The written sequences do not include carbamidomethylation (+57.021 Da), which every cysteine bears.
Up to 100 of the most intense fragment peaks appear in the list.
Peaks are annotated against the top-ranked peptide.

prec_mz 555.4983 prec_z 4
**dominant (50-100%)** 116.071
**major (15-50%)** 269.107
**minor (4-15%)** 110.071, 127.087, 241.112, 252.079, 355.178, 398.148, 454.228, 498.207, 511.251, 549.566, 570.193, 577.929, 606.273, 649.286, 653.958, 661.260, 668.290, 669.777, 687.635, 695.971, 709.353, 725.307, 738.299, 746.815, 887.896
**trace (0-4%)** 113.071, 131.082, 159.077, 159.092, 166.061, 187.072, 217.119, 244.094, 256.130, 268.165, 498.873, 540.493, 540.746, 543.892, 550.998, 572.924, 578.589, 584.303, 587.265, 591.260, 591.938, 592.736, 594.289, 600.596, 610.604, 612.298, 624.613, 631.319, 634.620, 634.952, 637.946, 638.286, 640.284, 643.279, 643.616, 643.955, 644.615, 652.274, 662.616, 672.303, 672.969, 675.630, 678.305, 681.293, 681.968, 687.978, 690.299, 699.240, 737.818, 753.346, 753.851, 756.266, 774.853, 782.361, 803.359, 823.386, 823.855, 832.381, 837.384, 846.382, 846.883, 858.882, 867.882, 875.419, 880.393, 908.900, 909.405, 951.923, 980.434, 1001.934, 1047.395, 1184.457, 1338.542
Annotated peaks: H immonium 110.071 | y1 116.071 | int GT-CO 131.082 | int GT 159.077 | int EG 187.072 | y2 217.119 | a2 241.112 | int GEG 244.094 | y3-H2O 256.130 | int PGL 268.165 | b2 269.107 | b3 398.148 | int PGLGE 454.228 | b13+++ 498.207 | int PGLGEG 511.251 | b15+++ 549.566 | prec-H2O++++ 550.998 | b5 570.193 | b16+++ 587.265 | b11++ 592.736 | b17+++ 606.273 | y7-H2O 612.298 | b18+++ 649.286 | b12++ 661.260 | b19+++ 668.290 | b6 699.240 | y8-H2O 709.353 | b13-H2O++ 737.818 | b13-NH3++ 738.299 | b13++ 746.815 | b7 756.266 | b15++ 823.855 | b16++ 880.393 | b17++ 908.900 | b17++ 13C 909.405 | b19++ 1001.934 | b10 1047.395 | b11 1184.457
Plausible peptides:
  MHEGDEGPGHHHK[Carbamyl]PGLGEGTP (confidence 0.90)
Mods: carbamylation on K13
Elemental formula: C92H135N31O32S
Calculated monoisotopic mass: 2217.9610 Da
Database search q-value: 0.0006
Source protein: Protein S100-A9 (S100A9, P06702)
Protein positions: 94-114
Measured neutral mass: 2217.964 Da

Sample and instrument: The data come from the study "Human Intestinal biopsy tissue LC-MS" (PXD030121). Derived from Homo sapiens. Recorded for this sample: material: colon biopsy tissue; clinical group: severe ulcerative colitis; treatment: none (no infliximab history). The enzyme used for digestion was trypsin. The instrument was Orbitrap Exploris 480, and the fragmentation method was HCD.